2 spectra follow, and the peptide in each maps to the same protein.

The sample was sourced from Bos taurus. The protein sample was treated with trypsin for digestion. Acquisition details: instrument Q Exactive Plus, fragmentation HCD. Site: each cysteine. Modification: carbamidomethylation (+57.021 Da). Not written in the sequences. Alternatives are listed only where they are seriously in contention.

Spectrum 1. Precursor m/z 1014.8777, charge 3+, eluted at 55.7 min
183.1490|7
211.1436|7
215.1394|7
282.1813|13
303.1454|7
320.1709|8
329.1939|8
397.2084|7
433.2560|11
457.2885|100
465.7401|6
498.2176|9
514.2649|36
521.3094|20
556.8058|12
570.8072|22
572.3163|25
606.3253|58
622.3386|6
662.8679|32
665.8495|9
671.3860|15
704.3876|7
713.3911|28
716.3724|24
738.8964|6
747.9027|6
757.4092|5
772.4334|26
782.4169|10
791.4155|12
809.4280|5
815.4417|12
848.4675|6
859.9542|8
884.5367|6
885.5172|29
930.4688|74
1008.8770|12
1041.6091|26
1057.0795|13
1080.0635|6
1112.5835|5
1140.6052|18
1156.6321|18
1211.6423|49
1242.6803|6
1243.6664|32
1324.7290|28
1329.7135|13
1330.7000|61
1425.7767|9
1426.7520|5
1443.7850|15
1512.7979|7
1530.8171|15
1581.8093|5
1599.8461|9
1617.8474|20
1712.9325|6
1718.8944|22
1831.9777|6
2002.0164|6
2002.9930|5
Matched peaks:
* 457.2885 = y(4)
* 572.3163 = y(5)
* 671.3860 = y(6)
* 772.4334 = y(7)
* 885.5172 = y(8)
* 1041.6091 = y(10)
* 521.3094 = y(10)^2+
* 1156.6321 = y(11)
* 1243.6664 = y(12)
* 622.3386 = y(12)^2+
* 1330.7000 = y(13)
* 665.8495 = y(13)^2+
* 1443.7850 = y(14)
* 1530.8171 = y(15)
* 1617.8474 = y(16)
* 809.4280 = y(16)^2+
* 1718.8944 = y(17)
* 859.9542 = y(17)^2+
* 1831.9777 = y(18)
* 1057.0795 = y(21)^2+
* 320.1709 = b(2)
* 433.2560 = b(3)
* 716.3724 = b(6)
* 815.4417 = b(7)
* 930.4688 = b(8)
* 465.7401 = b(8)^2+
* 514.2649 = b(9)^2+
* 1140.6052 = b(10)
* 570.8072 = b(10)^2+
* 1211.6423 = b(11)
* 606.3253 = b(11)^2+
* 1324.7290 = b(12)
* 662.8679 = b(12)^2+
* 1425.7767 = b(13)
* 713.3911 = b(13)^2+
* 1512.7979 = b(14)
* 1599.8461 = b(15)
* 1712.9325 = b(16)
* 2002.0164 = b(19)
* 1426.7520 = y(14)-17
* 303.1454 = b(2)-17
* 704.3876 = b(13)-18^2+
* 747.9027 = b(14)-18^2+
* 791.4155 = b(15)-18^2+
* 1008.8770 = precursor-18^3+
* 183.1490 = internal IP-28
* 211.1436 = internal IP
* 215.1394 = internal IT
* 282.1813 = internal IPA
* 397.2084 = internal IPAD
* 498.2176 = internal PADVD
Peptide candidates: {"YRIPADVDPLAITSSLSSDGVLTVN[Deamidated]GPRK": 0.99}

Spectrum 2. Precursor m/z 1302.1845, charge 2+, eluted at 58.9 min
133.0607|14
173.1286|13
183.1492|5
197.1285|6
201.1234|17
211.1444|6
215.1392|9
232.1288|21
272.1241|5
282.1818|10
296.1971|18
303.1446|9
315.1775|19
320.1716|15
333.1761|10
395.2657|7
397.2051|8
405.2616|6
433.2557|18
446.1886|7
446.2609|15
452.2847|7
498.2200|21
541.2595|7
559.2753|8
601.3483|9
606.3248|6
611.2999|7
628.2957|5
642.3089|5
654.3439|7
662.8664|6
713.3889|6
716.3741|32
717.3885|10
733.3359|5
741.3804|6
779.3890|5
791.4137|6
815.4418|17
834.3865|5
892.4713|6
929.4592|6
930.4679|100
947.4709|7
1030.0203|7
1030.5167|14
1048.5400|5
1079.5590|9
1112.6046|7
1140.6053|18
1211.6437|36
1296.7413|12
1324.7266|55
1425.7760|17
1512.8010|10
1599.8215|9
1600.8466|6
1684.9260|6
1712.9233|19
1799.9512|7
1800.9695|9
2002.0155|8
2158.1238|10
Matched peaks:
* 133.0607 = y(1)
* 232.1288 = y(2)
* 333.1761 = y(3)
* 446.2609 = y(4)
* 320.1716 = b(2)
* 433.2557 = b(3)
* 601.3483 = b(5)
* 716.3741 = b(6)
* 815.4418 = b(7)
* 930.4679 = b(8)
* 1140.6053 = b(10)
* 1211.6437 = b(11)
* 1324.7266 = b(12)
* 662.8664 = b(12)^2+
* 1425.7760 = b(13)
* 713.3889 = b(13)^2+
* 1512.8010 = b(14)
* 1712.9233 = b(16)
* 1799.9512 = b(17)
* 2002.0155 = b(19)
* 1030.0203 = b(20)^2+
* 1079.5590 = b(21)^2+
* 303.1446 = b(2)-17
* 791.4137 = b(15)-18^2+
* 405.2616 = a(3)
* 1112.6046 = a(10)
* 1684.9260 = a(16)
* 173.1286 = internal SL-28
* 183.1492 = internal IP-28
* 197.1285 = internal IT-18
* 201.1234 = internal SL
* 211.1444 = internal IP
* 215.1392 = internal IT
* 272.1241 = internal DGV
* 282.1818 = internal IPA
* 395.2657 = internal PLAI
* 397.2051 = internal IPAD
* 498.2200 = internal PADVD
* 1030.5167 = b(20)^2+ M+1
* 1800.9695 = b(17) M+1
Peptide candidates: {"YRIPADVDPLAITSSLSSDGVLTVN": 0.99}

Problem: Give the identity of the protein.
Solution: Alpha-crystallin B chain (CRYAB, P02510).

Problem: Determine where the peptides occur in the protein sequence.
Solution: YRIPADVDPLAITSSLSSDGVLTVN (122-146), YRIPADVDPLAITSSLSSDGVLTVNGPRK (122-150).

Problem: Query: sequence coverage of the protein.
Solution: 29/175 residues (17%).